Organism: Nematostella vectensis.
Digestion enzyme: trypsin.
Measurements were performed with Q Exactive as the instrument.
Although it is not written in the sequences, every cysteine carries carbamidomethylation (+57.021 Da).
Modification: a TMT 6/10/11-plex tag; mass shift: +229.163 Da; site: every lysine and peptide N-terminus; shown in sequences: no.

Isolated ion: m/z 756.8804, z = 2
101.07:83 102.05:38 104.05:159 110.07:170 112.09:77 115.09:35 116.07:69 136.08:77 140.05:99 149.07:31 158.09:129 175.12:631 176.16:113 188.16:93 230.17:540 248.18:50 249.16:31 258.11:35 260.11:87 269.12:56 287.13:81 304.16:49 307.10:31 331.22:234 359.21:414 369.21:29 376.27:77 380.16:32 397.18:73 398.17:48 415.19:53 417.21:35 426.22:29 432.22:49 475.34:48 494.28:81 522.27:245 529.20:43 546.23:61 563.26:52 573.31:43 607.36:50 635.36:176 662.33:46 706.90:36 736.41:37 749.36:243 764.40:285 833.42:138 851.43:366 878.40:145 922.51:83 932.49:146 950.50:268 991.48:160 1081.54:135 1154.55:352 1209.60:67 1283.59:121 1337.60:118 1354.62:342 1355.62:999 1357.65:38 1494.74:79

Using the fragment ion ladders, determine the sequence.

The precursor, m/z 756.8804 with charge state 2+, has neutral mass 1511.746 Da.

With water plus a proton (19.018) as the starting point, the y ladder from the C-terminus reads:
y1 175.12: +156.10 = R
y2 304.16: +129.04 = E
y3 432.22: +128.06 = Q
y4 563.26: +131.04 = M
y5 662.33: +99.07 = V
y6 749.36: +87.03 = S
y7 878.40: +129.04 = E
y8 991.48: +113.08 = L/I
y9 1154.55: +163.07 = Y
Taking the last y ion from MH+ leaves 358.20 = E with the terminal +229.16

b series, reading in from the N-terminus, initial value a proton (1.007):
b1 359.21: +358.20 = E with the terminal +229.16
b2 522.27: +163.06 = Y
b3 635.36: +113.09 = L/I
b4 764.40: +129.04 = E
b5 851.43: +87.03 = S
b6 950.50: +99.07 = V
b7 1081.54: +131.04 = M
b8 1209.60: +128.06 = Q
Going from the last b ion to the whole peptide (MH+ minus water): 285.14 = a gap consistent with E + R, or V + W

matched_peptide = EYLESVMQER; calculated_mass = 1511.749 Da. The ladders do not distinguish L from I.

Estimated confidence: 99%
Peak annotations: 175.12 -> y1, 230.17 -> whole tag, 359.21 -> b1, 851.43 -> b5, 1154.55 -> y9, 764.40 -> b4, 950.50 -> b6, 522.27 -> b2, 749.36 -> y6, 331.22 -> a1, 635.36 -> b3, 991.48 -> y8, 104.05 -> imm. M, 932.49 -> b6-H2O, 878.40 -> y7, 833.42 -> b5-H2O, 1081.54 -> b7, 158.09 -> y1-NH3, 260.11 -> MQ internal, 101.07 -> imm. Q, 922.51 -> a6, 287.13 -> y2-NH3, 494.28 -> a2, 112.09 -> imm. R-NH3, 136.08 -> imm. Y, 1209.60 -> b8, 546.23 -> y4-NH3, 415.19 -> y3-NH3, 563.26 -> y4, 607.36 -> a3, 304.16 -> y2, 432.22 -> y3, 662.33 -> y5, 102.05 -> imm. E, 736.41 -> a4, 258.11 -> QE internal